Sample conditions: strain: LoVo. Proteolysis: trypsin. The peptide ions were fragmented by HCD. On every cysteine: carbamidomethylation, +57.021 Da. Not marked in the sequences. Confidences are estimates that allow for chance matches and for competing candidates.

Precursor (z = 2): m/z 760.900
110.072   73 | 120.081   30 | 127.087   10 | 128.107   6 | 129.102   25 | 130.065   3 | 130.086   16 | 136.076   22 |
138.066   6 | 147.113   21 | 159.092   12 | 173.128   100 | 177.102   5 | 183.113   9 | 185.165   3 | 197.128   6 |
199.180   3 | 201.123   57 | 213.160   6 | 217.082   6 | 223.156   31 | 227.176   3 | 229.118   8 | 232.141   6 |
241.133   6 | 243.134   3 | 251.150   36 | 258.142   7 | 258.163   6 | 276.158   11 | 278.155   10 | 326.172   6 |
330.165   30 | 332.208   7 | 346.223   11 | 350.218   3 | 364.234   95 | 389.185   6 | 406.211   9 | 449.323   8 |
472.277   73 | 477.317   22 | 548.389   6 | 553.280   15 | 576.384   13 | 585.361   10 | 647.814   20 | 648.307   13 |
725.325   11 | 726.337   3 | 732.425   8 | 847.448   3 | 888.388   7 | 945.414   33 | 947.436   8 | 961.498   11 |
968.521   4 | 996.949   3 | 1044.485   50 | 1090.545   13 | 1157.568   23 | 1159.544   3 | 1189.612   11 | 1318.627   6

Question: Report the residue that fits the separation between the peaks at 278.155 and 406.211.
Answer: The gap equals 128.056 and corresponds to glutamine (Q), which has a residue mass of 128.059.

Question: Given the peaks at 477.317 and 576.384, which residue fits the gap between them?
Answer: The distance between the peaks is 99.067, which fits the residue mass of valine (V), 99.068.

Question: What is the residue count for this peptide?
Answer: 13 residues in total.

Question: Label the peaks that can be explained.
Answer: 110.072 [imm H], 120.081 [imm F], 129.102 [y1-H2O], 130.086 [y1-NH3], 136.076 [imm Y], 147.113 [y1], 185.165 [internal IV-CO], 199.180 [a2], 213.160 [internal IV], 223.156 [internal LH-CO], 227.176 [b2], 251.150 [internal LH], 278.155 [y2], 346.223 [b3-H2O], 350.218 [internal HIV], 364.234 [b3], 389.185 [y3-NH3], 406.211 [y3], 449.323 [a4], 477.317 [b4], 548.389 [a5], 553.280 [y4], 576.384 [b5], 647.814 [y11++], 725.325 [y6], 888.388 [y7], 945.414 [y8], 968.521 [b9], 1044.485 [y9], 1157.568 [y10]

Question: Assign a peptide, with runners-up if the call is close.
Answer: {"LLHIVGYGDFQMK": "99%"}

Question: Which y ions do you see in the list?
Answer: y1, y2, y3, y4, y6, y7, y8, y9, y10 and y11.